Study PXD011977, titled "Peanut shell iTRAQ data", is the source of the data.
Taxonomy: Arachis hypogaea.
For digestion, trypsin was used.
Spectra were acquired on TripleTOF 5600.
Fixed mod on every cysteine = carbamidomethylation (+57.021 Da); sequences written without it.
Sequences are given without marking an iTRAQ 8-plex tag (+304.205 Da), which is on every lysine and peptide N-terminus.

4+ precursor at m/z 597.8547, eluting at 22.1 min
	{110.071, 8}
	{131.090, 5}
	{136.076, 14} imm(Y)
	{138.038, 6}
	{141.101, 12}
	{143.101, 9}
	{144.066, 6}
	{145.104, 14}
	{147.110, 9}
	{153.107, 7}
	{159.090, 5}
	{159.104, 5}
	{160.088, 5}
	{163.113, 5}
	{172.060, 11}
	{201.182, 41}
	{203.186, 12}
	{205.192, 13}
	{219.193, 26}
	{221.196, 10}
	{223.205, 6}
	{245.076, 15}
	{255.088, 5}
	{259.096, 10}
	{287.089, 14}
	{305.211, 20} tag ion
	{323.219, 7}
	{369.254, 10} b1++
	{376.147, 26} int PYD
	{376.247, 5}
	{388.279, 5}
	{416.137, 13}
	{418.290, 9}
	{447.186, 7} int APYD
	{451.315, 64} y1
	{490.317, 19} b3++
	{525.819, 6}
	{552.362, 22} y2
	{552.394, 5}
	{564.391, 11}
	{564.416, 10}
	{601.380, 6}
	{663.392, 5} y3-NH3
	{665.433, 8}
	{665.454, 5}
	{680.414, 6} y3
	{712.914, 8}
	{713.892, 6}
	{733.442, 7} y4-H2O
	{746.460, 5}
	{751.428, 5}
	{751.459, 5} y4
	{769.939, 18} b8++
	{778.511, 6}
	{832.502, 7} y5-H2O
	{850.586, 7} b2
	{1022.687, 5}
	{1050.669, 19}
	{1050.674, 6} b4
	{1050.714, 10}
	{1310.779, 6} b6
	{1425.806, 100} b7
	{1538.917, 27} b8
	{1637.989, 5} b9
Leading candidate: KIEAPYDLVAQTK
How sure: very high
Modified residues: only the fixed ones | Formula: C88[13C]21H182N25[15N]3O30 | Calculated monoisotopic mass: 2387.4192 Da | Mass error: -12.3 ppm | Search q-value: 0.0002